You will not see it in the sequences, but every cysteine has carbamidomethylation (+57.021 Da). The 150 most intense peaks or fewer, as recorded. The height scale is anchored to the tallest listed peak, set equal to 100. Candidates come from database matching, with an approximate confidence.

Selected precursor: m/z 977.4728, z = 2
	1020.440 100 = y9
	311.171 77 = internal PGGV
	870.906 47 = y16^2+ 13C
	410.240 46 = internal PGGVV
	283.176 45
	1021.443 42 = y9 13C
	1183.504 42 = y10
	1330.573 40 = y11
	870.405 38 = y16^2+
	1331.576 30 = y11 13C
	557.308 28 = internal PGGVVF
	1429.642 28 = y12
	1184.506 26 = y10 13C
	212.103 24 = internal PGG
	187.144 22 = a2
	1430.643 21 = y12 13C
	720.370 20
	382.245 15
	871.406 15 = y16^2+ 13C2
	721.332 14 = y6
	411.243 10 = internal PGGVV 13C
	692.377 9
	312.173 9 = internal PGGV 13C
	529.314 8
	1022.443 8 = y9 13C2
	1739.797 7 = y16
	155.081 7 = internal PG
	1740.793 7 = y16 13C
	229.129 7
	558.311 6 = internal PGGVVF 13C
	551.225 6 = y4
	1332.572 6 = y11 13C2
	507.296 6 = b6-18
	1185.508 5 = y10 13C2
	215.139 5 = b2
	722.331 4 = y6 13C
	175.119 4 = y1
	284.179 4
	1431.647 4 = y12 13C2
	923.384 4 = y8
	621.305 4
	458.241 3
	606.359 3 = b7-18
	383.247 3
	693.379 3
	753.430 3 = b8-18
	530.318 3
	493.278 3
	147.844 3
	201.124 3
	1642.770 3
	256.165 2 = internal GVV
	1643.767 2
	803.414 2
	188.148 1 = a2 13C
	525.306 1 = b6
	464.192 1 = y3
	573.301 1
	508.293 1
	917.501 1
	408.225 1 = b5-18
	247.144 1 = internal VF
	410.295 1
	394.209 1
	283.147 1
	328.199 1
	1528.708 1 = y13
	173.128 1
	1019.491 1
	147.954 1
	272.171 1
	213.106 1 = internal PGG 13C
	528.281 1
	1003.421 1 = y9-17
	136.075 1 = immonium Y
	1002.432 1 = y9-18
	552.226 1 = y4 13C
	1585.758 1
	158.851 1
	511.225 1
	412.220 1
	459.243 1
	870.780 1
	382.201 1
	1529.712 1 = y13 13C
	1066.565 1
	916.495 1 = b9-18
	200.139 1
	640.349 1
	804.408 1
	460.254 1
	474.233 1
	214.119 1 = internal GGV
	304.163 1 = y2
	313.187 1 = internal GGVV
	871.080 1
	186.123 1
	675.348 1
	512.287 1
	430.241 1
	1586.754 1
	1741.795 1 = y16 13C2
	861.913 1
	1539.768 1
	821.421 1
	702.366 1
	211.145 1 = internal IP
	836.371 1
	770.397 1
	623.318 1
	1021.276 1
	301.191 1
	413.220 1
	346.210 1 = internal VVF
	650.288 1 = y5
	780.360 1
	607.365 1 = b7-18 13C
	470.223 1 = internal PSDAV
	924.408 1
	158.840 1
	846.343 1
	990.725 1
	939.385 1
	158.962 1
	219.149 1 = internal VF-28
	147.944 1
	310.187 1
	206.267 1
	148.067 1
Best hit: TIPGGVVFYPSDAVSCER (0.99)
Mods: only the fixed ones; Molecular formula: C86H132N22O28S; Backbone bonds with an ion: 13 of 17; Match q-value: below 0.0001; Measured neutral mass: 1952.931 Da; Residues the ladder does not order: T1-I2, P3-G5, S11-D12

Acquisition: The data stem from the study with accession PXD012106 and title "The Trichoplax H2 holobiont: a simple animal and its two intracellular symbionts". Organism: Trichoplax sp. H2. The sample: material: whole animals. The proteins underwent trypsin digestion. Fragmentation was carried out by HCD, with Q Exactive as the instrument.